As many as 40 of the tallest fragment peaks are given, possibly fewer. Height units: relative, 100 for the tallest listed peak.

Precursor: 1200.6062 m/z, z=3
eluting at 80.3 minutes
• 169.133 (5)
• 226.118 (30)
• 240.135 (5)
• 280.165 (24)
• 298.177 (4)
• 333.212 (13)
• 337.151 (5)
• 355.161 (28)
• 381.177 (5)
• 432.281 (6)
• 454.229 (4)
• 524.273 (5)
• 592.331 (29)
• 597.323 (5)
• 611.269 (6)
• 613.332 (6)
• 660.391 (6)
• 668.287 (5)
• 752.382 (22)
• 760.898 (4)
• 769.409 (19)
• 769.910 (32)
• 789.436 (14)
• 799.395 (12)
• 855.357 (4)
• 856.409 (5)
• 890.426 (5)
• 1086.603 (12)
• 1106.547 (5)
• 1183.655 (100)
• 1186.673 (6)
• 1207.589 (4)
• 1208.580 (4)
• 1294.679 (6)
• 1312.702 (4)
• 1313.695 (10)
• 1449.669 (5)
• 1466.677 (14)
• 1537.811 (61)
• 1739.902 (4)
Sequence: VSAVNAAGEGPPGETEPVTVAEPQEPPTVELDVSVK [very likely]
PTMs: none | Calculated monoisotopic mass: 3598.7890 Da | Backbone bonds with an ion: 12 of 35 | From protein: Titin (Ttn, A2ASS6) | Species: Mus musculus | Neutral mass: 3598.797 Da | Stretches of unproven order: V1-A7, G8-E9, P11-E16, P17-E22, P23-Q24, P27-V29, L31-D32, S34-K36
Peak labels: 226.118 internal PQ; 240.135 b3-18; 280.165 internal PVT-18; 298.177 internal PVT; 333.212 y3; 337.151 internal EPQ-18; 355.161 internal EPQ; 381.177 internal EGPP; 432.281 y4; 454.229 b5-17; 524.273 internal PPTVE; 592.331 y11^2; 597.323 internal PVTVAE; 611.269 internal PPGETE; 613.332 b7; 660.391 y6; 760.898 y14-17^2; 769.409 y14^2; 769.910 y14^2 iso1; 789.436 y7; 799.395 b9; 856.409 b10; 1086.603 y10; 1183.655 y11; 1294.679 y12-18; 1312.702 y12; 1466.677 b16; 1537.811 y14

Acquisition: Organism(s): Mus musculus. Enzyme: trypsin. Note that the instrument was Q Exactive.